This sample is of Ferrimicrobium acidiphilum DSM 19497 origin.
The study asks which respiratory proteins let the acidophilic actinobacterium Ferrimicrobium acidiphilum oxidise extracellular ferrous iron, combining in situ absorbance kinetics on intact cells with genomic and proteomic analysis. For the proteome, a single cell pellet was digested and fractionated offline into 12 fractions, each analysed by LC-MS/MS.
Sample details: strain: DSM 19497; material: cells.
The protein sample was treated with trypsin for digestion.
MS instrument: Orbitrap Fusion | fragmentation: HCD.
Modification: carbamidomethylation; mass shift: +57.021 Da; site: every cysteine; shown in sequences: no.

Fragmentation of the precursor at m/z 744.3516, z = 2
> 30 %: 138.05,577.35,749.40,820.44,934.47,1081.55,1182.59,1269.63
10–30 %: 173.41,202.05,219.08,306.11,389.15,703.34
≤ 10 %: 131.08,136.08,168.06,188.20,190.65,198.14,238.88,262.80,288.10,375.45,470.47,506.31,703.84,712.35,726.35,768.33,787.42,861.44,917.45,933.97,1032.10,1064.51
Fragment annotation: 506.31 (y4), 577.35 (y5), 749.40 (y7), 820.44 (y8), 934.47 (y9), 1081.55 (y10), 1182.59 (y11), 1269.63 (y12), 219.08 (b2), 306.11 (b3), 917.45 (y9-NH3), 1064.51 (y10-NH3), 288.10 (b3-H2O), 389.15 (b4-H2O), 712.35 (p-CH4SO++)
ID: AM[Oxidation]STFNAGDAAFLR
Conf.: confident, 99%
Also possible: none close
Modified residues: oxidation on M2
Monoisotopic mass: 1486.6875 Da
Precursor mass error: +0.8 ppm
Cleavages seen: 8 of 13
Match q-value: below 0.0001
Source protein: Putative ABC transporter-binding protein (FEAC_27220, A0A0D8FQH5)
Residues: 274-287
Organism: Ferrimicrobium acidiphilum
Precursor neutral mass: 1486.689 Da
Peptide ends: one end was not made by the enzyme
Order not fixed by the main ion series: A1-M2, G8-D9, A11-R14